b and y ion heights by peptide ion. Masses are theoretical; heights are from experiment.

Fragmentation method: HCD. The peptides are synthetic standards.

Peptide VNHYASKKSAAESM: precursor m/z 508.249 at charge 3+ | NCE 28
(150.058,95) <y(1)>
(214.119,8) <b(2)>
(237.090,84) <y(2)>
(351.178,24) <b(3)>
(464.754,3) <b(8)²⁺>
(514.241,11) <b(4)>
(543.788,6) <b(10)²⁺>
(579.307,19) <b(11)²⁺>
(585.278,8) <b(5)>
(586.784,6) <y(11)²⁺>
(643.828,89) <b(12)²⁺>
(655.314,25) <y(12)²⁺>
(672.310,3) <b(6)>
(687.344,100) <b(13)²⁺>
(712.335,22) <y(13)²⁺>
(723.334,3) <y(7)>
(1172.562,2) <y(11)>

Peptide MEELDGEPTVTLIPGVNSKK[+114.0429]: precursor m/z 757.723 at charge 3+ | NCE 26
(261.090,9) <b(2)>
(390.133,8) <b(3)>
(422.238,35) <y(7)²⁺>
(476.283,1) <y(3)>
(478.780,4) <y(8)²⁺>
(503.217,3) <b(4)>
(590.326,3) <y(4)>
(618.244,4) <b(5)>
(689.394,1) <y(5)>
(734.430,6) <y(13)²⁺>
(746.416,4) <y(6)>
(804.308,10) <b(7)>
(827.462,2) <y(15)²⁺>
(843.468,100) <y(7)>
(884.976,2) <y(16)²⁺>
(941.518,2) <y(17)²⁺>
(956.552,10) <y(8)>
(1002.408,2) <b(9)>
(1006.039,2) <y(18)²⁺>
(1069.636,3) <y(9)>
(1101.477,3) <b(10)>
(1170.684,4) <y(10)>
(1202.525,5) <b(11)>
(1315.609,4) <b(12)>
(1428.693,1) <b(13)>
(1467.853,1) <y(13)>

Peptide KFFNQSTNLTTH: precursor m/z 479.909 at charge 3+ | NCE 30
(129.066,3) <y(2)²⁺>
(156.077,100) <y(1)>
(236.132,4) <y(4)²⁺>
(257.124,57) <y(2)>
(269.145,16) <b(4)²⁺>
(276.171,13) <b(2)>
(293.153,3) <y(5)²⁺>
(333.174,11) <b(5)²⁺>
(343.677,3) <y(6)²⁺>
(358.172,73) <y(3)>
(376.690,4) <b(6)²⁺>
(387.193,6) <y(7)²⁺>
(423.239,24) <b(3)>
(471.256,42) <y(4)>
(537.282,21) <b(4)>
(585.299,57) <y(5)>
(665.341,21) <b(5)>
(686.347,32) <y(6)>
(752.373,7) <b(6)>
(773.379,15) <y(7)>
(853.420,3) <b(7)>
(967.463,6) <b(8)>

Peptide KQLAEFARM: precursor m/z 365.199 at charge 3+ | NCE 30
(150.058,9) <y(1)>
(189.102,1) <y(3)²⁺>
(257.161,10) <b(2)>
(262.636,11) <y(4)²⁺>
(306.159,21) <y(2)>
(370.245,49) <b(3)>
(377.197,100) <y(3)>
(441.282,44) <b(4)>
(524.265,99) <y(4)>
(570.325,22) <b(5)>
(653.308,23) <y(5)>

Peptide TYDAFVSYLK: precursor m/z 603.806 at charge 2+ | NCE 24
(147.113,3) <y(1)>
(260.197,2) <y(2)>
(265.118,37) <b(2)>
(380.145,22) <b(3)>
(423.260,3) <y(3)>
(451.182,7) <b(4)>
(510.292,11) <y(4)>
(553.282,4) <y(9)²⁺>
(598.251,3) <b(5)>
(609.361,13) <y(5)>
(697.319,1) <b(6)>
(756.429,20) <y(6)>
(827.466,20) <y(7)>
(942.493,100) <y(8)>
(1105.556,4) <y(9)>

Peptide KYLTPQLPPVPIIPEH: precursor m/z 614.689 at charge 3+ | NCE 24
(156.077,6) <y(1)>
(353.200,56) <y(6)²⁺>
(366.208,5) <b(6)²⁺>
(382.172,21) <y(3)>
(405.250,2) <b(3)>
(422.750,8) <b(7)²⁺>
(471.276,16) <b(8)²⁺>
(495.256,6) <y(4)>
(499.787,100) <y(9)²⁺>
(506.297,7) <b(4)>
(519.803,12) <b(9)²⁺>
(556.329,2) <y(10)²⁺>
(569.337,13) <b(10)²⁺>
(608.340,2) <y(5)>
(668.885,2) <y(12)²⁺>
(705.393,50) <y(6)>
(731.409,14) <b(6)>
(804.461,2) <y(7)>
(844.493,49) <b(7)>
(901.514,11) <y(8)>
(998.567,12) <y(9)>
(1137.667,15) <b(10)>

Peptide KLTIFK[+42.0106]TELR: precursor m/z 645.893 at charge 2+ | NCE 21
(175.119,10) <y(1)>
(242.186,35) <b(2)>
(288.203,53) <y(2)>
(343.234,12) <b(3)>
(417.246,3) <y(3)>
(456.318,21) <b(4)>
(518.293,16) <y(4)>
(525.303,3) <y(8)²⁺>
(581.845,17) <y(9)²⁺>
(603.386,12) <b(5)>
(688.399,21) <y(5)>
(773.492,11) <b(6)>
(835.467,63) <y(6)>
(948.551,32) <y(7)>
(1003.582,33) <b(8)>
(1049.599,100) <y(8)>
(1162.683,56) <y(9)>

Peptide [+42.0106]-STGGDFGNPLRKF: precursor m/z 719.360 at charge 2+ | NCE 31
(166.086,3) <y(1)>
(231.098,2) <b(2)>
(288.119,16) <b(3)>
(294.181,17) <y(2)>
(345.140,10) <b(4)>
(387.735,2) <y(6)²⁺>
(416.245,5) <y(7)²⁺>
(450.282,20) <y(3)>
(460.167,18) <b(5)>
(489.780,42) <y(8)²⁺>
(547.293,8) <y(9)²⁺>
(563.366,6) <y(4)>
(575.804,14) <y(10)²⁺>
(604.315,28) <y(11)²⁺>
(607.236,9) <b(6)>
(636.820,2) <b(12)²⁺>
(654.838,48) <y(12)²⁺>
(660.419,100) <y(5)>
(664.257,5) <b(7)>
(774.462,20) <y(6)>
(778.300,2) <b(8)>
(831.484,61) <y(7)>
(875.353,1) <b(9)>
(978.552,38) <y(8)>
(1093.579,12) <y(9)>
(1144.538,11) <b(11)>
(1150.600,16) <y(10)>
(1207.622,22) <y(11)>
(1272.633,2) <b(12)>
(1308.670,2) <y(12)>

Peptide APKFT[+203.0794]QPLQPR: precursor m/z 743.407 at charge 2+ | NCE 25
(272.172,50) <y(2)>
(297.192,38) <b(3)>
(444.261,31) <b(4)>
(610.367,100) <y(5)>
(659.362,92) <y(9)²⁺>
(738.426,36) <y(6)>
(1189.621,70) <y(8)>